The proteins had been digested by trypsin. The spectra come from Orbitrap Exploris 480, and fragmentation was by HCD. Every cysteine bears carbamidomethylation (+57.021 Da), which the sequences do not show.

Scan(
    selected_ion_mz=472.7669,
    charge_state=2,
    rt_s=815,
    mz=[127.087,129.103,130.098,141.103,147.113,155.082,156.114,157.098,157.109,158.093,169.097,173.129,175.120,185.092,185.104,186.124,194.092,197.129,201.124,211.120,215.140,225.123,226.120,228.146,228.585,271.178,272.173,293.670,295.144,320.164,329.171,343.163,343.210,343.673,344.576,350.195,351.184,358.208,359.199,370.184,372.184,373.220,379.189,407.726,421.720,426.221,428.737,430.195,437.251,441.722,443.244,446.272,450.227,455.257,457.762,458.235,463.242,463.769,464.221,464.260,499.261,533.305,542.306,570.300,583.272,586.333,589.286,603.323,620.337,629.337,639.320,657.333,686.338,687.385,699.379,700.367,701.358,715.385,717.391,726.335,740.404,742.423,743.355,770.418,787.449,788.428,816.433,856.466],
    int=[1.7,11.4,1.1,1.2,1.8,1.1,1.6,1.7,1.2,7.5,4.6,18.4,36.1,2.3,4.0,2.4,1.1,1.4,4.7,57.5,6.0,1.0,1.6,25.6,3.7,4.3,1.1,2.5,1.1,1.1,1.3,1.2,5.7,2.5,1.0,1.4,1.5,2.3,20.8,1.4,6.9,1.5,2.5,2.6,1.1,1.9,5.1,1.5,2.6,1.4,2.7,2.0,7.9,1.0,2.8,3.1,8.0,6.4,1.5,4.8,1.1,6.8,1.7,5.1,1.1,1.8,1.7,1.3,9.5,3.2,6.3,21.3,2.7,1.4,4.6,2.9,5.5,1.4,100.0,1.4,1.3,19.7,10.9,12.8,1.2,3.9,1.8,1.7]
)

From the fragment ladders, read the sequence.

Precursor m/z = 472.7669, charge = 2+, neutral mass = 943.519 Da.

In the y series, reading runs from the C-terminus and begins at water plus a proton (19.018):
y1 175.120: +156.102 = R
y ion 446.272: +271.152 = unidentified residues
y ion 533.305: +87.033 = S
y ion 620.337: +87.032 = S
y ion 717.391: +97.054 = P
From the final y ion to the full peptide (MH+): 227.14 = a mass that would fit A + R, or L/I + N, or Q + V

b ladder from the N-terminus, baseline proton = 1.007:
b2 228.146: +227.139 = a mass that would fit A + R, or L/I + N, or Q + V
b ion 499.261: +271.115 = a mass that would fit D + R
b ion 570.300: +71.039 = A
b ion 657.333: +87.033 = S
b ion 770.418: +113.085 = L/I
Between the last b ion and the whole peptide (MH+ - H2O): 156.10 = R

That gives <gap 227.139>PSSASLR; these steps do not settle the rest. L is written for L/I.

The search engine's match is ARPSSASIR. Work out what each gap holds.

AR weighs 227.138, for the gap of 227.139.
Calculated mass 943.520 Da; observed 943.519 Da.

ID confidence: 99%
Annotated peaks: int PS-CO 157.098 | y1-H2O 157.109 | y1-NH3 158.093 | int SI-CO 173.129 | y1 175.120 | int PS 185.092 | int SI 201.124 | b2-NH3 211.120 | b2 228.146 | y2-NH3 271.178 | b7-H2O++ 320.164 | b7++ 329.171 | int PSSA 343.163 | y7-H2O++ 350.195 | y3-NH3 358.208 | y7++ 359.199 | y8-NH3++ 428.737 | int PSSAS 430.195 | y8++ 437.251 | y4 446.272 | precursor-NH3++ 464.260 | b5 499.261 | y5 533.305 | a6 542.306 | b6 570.300 | y6 620.337 | a7 629.337 | b7-H2O 639.320 | b7 657.333 | y7-H2O 699.379 | y7-NH3 700.367 | y7 717.391 | a8 742.423 | b8 770.418 | y8-NH3 856.466